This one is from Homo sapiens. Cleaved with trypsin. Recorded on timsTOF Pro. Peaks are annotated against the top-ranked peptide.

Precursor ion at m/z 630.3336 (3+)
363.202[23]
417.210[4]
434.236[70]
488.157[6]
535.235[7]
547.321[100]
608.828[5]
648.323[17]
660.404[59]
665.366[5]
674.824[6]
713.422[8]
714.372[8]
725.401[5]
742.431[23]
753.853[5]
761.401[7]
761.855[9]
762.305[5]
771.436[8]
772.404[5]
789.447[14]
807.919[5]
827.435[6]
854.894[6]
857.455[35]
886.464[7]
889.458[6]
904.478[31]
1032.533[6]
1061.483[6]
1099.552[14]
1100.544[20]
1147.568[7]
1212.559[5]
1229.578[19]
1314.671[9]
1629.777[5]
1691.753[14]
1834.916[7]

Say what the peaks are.
y3 (363.202); y4-NH3 (417.210); y4 (434.236); y5 (547.321); y6 (660.404); b6-NH3 (725.401); b6 (742.431); y7-H2O (771.436); y7 (789.447); b7 (857.455); y8-H2O (886.464); y8 (904.478); y9 (1032.533); b9 (1100.544); y10 (1147.568); b10-NH3 (1212.559); b10 (1229.578); y14-H2O (1629.777)

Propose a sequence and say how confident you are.
LKQQMLDQDELLASTR [0.99]